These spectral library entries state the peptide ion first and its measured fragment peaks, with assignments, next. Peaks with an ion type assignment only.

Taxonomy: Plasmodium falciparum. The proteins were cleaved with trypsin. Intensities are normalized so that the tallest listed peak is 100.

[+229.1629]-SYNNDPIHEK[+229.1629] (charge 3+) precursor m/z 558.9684
110.071,100 = imm H;
823.377,90 = b5;
230.170,86 = whole tag;
321.692,78 = y3^2;
376.275,65 = y1;
505.317,64 = y2;
642.376,53 = y3;
594.307,22 = b3;
708.350,17 = b4;
136.076,16 = imm Y;
183.149,16 = internal PI-CO;
317.202,15 = b1;
480.265,15 = b2;
426.761,12 = y5^2;
1033.511,8 = b7;
267.108,8 = internal HE;
487.309,8 = y2-H2O;
755.459,7 = y4;
1005.516,7 = a7;
852.512,7 = y5;
920.431,6 = b6;
806.352,6 = b5-NH3;
378.233,5 = y4^2;
452.270,5 = a2;
251.150,4 = internal IH;
680.354,4 = a4;
348.202,4 = internal PIH;
239.113,3 = internal HE-CO;
289.207,3 = a1;
805.361,3 = b5-H2O;
211.144,3 = internal PI;
230.077,3 = internal ND;
691.319,3 = b4-NH3
Posterior probability: 99%

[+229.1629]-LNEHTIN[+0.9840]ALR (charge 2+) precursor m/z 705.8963
230.170,100 = whole tag;
359.239,87 = y3;
175.119,54 = y1;
110.071,46 = imm H;
1052.554,27 = b7;
474.266,26 = y4;
343.254,24 = b1;
315.258,15 = a1;
586.338,14 = b3;
824.446,13 = b5;
412.726,12 = b5^2;
723.394,11 = b4;
696.893,9 = precursor-H2O^2;
457.297,9 = b2;
158.092,8 = y1-NH3;
112.087,7 = imm R-NH3;
1068.535,6 = y9;
457.239,6 = y4-NH3;
806.431,5 = b5-H2O;
558.343,5 = a3;
526.780,5 = b7^2;
796.445,5 = a5;
937.522,5 = b6;
157.108,2 = y1-H2O;
271.175,2 = y2-NH3;
1034.535,2 = b7-H2O;
342.212,2 = y3-NH3;
403.721,2 = b5-H2O^2;
688.387,2 = y6;
553.292,2 = b8-H2O^2;
288.201,2 = y2;
695.399,2 = a4
Posterior probability: 99%

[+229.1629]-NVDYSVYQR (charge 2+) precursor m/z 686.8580
230.170,100 = whole tag;
136.076,73 = imm Y;
175.119,70 = y1;
815.402,66 = y6;
558.307,56 = b3;
808.401,52 = b5;
344.213,35 = b1;
907.471,34 = b6;
790.390,18 = b5-H2O;
158.092,18 = y1-NH3;
721.373,17 = b4;
286.150,17 = y2-NH3;
930.429,16 = y7;
678.340,14 = precursor-NH3^2;
1029.495,13 = y8;
443.279,12 = b2;
449.214,11 = y3-NH3;
292.128,11 = internal YQ;
1070.535,11 = b7;
889.458,11 = b6-H2O;
112.087,10 = imm R-NH3;
879.474,10 = a6;
415.286,9 = a2;
677.850,8 = precursor-H2O^2;
316.217,7 = a1;
101.071,7 = imm Q;
652.339,7 = y5;
466.239,6 = y3;
780.403,4 = a5;
693.378,2 = a4;
391.198,2 = internal VYQ;
303.178,2 = y2
Posterior probability: 99%

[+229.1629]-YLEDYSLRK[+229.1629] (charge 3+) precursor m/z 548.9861
230.170,100 = whole tag;
448.281,71 = y5^2;
136.075,57 = imm Y;
750.385,53 = b4;
376.275,32 = y1;
393.233,17 = b1;
635.360,14 = b3;
515.349,14 = y2-NH3;
715.465,11 = y4-NH3;
628.432,9 = y3-NH3;
506.316,9 = b2;
627.360,7 = y8^2 M+1;
365.239,6 = a1;
173.128,6 = internal SL-CO;
626.856,6 = y8^2;
1000.476,5 = b6;
913.446,5 = b5;
102.055,5 = imm E;
505.794,5 = y6^2;
266.691,4 = y2^2;
251.103,4 = internal YS;
258.179,4 = y2-NH3^2;
439.772,4 = y5-NH3^2;
201.123,3 = internal SL;
112.087,3 = imm R-NH3;
223.107,3 = internal YS-CO;
478.321,3 = a2;
607.362,3 = a3;
982.468,3 = b6-H2O;
439.276,2 = y5-H2O^2;
358.159,2 = internal LED;
366.749,2 = y4^2;
570.314,2 = y7^2;
314.720,2 = y3-NH3^2;
233.092,2 = internal YS-H2O;
323.233,1 = y3^2;
532.375,1 = y2;
520.284,1 = internal YSLR;
358.236,1 = y4-NH3^2;
359.248,1 = y1-NH3
Posterior probability: 99%

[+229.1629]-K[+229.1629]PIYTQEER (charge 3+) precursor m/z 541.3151
230.170,100 = whole tag;
1035.509,64 = y8;
175.119,54 = y1;
304.161,47 = y2;
294.217,41 = b1^2;
595.370,24 = b6^2;
659.891,22 = b7^2;
399.286,21 = b3^2;
825.372,21 = y6;
136.076,17 = imm Y;
480.818,17 = b4^2;
531.341,13 = b5^2;
587.427,13 = b1;
158.092,13 = y1-NH3;
662.308,11 = y5;
724.408,10 = b8^2;
522.336,8 = b5-H2O^2;
112.087,8 = imm R-NH3;
102.055,7 = imm E;
938.458,7 = y7;
287.134,7 = y2-NH3;
342.743,6 = b2^2;
559.432,5 = a1;
586.364,5 = b6-H2O^2;
101.071,5 = imm Q;
374.207,4 = internal PIY;
561.260,4 = y4;
1018.480,4 = y8-NH3;
535.311,3 = precursor-H2O^3;
518.258,3 = y8^2;
286.150,3 = y2-H2O;
651.377,3 = b7-NH3^2
Posterior probability: 99%

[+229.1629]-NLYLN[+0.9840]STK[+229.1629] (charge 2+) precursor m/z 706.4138
230.170,100 = whole tag;
564.354,95 = y3;
344.212,57 = b1;
848.470,51 = b5;
679.381,46 = y4;
457.296,45 = b2;
620.359,43 = b3;
376.275,25 = y1;
733.443,25 = b4;
429.302,19 = a2;
792.464,17 = y5;
955.529,14 = y6;
477.323,12 = y2;
592.365,12 = a3;
697.899,12 = precursor-NH3^2;
316.218,10 = a1;
136.075,8 = imm Y;
1068.614,8 = y7;
697.409,6 = precursor-H2O^2;
935.500,5 = b6;
831.442,4 = b5-NH3;
1036.551,3 = b7;
546.344,3 = y3-H2O;
662.353,3 = y4-NH3;
603.329,1 = b3-NH3;
1018.543,1 = b7-H2O
Posterior probability: 99%